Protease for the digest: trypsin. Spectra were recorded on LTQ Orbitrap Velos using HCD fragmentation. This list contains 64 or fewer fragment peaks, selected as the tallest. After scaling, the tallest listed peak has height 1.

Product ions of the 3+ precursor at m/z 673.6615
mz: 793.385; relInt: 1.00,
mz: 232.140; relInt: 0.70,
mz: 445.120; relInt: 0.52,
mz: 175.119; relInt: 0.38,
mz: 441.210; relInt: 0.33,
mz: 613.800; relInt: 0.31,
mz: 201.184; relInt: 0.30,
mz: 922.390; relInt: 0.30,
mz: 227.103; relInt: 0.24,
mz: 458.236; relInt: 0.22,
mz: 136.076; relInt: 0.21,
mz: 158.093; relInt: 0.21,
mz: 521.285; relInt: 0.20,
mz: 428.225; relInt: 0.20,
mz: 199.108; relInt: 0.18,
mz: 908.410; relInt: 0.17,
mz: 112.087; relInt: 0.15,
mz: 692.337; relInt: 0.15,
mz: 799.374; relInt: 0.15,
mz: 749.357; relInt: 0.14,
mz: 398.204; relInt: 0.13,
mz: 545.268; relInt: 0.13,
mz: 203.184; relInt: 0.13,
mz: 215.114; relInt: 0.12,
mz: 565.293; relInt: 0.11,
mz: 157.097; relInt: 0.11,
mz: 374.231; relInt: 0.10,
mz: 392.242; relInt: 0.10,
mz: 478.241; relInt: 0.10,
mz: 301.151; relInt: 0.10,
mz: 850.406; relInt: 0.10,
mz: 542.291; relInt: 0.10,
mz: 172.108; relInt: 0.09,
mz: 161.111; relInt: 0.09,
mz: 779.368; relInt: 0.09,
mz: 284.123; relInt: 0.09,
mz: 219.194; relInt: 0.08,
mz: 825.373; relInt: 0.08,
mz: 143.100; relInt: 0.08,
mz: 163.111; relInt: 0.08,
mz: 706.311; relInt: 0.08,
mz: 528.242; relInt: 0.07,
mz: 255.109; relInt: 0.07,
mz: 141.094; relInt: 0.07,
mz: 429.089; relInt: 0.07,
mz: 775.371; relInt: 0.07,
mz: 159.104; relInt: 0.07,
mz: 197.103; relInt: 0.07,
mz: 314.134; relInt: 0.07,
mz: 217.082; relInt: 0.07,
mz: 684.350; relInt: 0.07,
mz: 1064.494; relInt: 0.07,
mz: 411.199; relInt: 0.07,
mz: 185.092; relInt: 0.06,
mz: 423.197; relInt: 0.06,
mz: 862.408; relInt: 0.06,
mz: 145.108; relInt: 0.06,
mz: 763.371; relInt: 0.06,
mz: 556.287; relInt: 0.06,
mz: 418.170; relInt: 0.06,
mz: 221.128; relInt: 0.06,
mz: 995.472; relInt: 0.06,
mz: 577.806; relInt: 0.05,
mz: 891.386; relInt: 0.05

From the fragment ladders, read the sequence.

The uncharged mass of the precursor at m/z 673.6615 (3+) is 2017.963 Da.

Reading from the C-terminal end, the y series starts at water plus a proton (19.018):
y1 175.119: +156.101 = R
y2 232.140: +57.021 = G
y4 458.236: +226.096 = possibly E + P (order not shown)
y5 545.268: +87.032 = S
y6 692.337: +147.069 = F
y7 793.385: +101.048 = T
y8 908.410: +115.025 = a mass that would fit D
y? 1064.494: +156.084 = possibly R, or G + V (order not shown)
MH+ exceeds the last y ion by 954.48, corresponding to residues left unassigned

The b series goes from the N-terminus, and its starting value is a proton (1.007):
b1 392.242: +391.235 = S with the terminal +304.21
b2 521.285: +129.043 = E
b3 684.350: +163.065 = Y
b4 799.374: +115.024 = D

Between the cleavages of b 799.374 and y 1064.494, by the precursor mass: 156.11 = R

Sequence with mass gaps: [iTRAQ8plex]-SEYDR{156.084}{115.025}TFS{226.096}GR.

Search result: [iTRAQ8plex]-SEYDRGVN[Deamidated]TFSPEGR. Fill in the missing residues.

The gap of 156.084 is GV, calculated 156.090.
The gap of 115.025 is N[Deamidated], calculated 115.027.
The gap of 226.096 is PE, calculated 226.095.
Whole peptide: calculated 2017.965 Da, measured 2017.963.

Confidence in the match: confident, 99%
Fragment annotation: {"y1 +R": 175.119, "y2 +G": 232.140, "y4 +PE": 458.236, "y5 +S": 545.268, "y6 +F": 692.337, "y7 +T": 793.385, "y8 +N[Deamidated]": 908.410, "y10 +GV": 1064.494, "b1 +[iTRAQ8plex]-S": 392.242, "b2 +E": 521.285, "b3 +Y": 684.350, "b4 +D": 799.374, "b5 2+ +R": 478.241, "b7 2+ +GV": 556.287, "b8 2+ +N[Deamidated]": 613.800, "y1-NH3": 158.093, "y2-NH3": 215.114, "y4-NH3": 441.210, "y5-NH3": 528.242, "y7-H2O": 775.371, "y8-NH3": 891.386, "b6-NH3": 995.472, "int GV": 157.097, "int SP": 185.092, "int PE-CO": 199.108, "int N[Deamidated]T": 217.082, "int PE": 227.103, "int PEG": 284.123, "int SPE": 314.134, "int DRGV": 428.225, "imm(R-NH3)": 112.087, "imm(Y)": 136.076}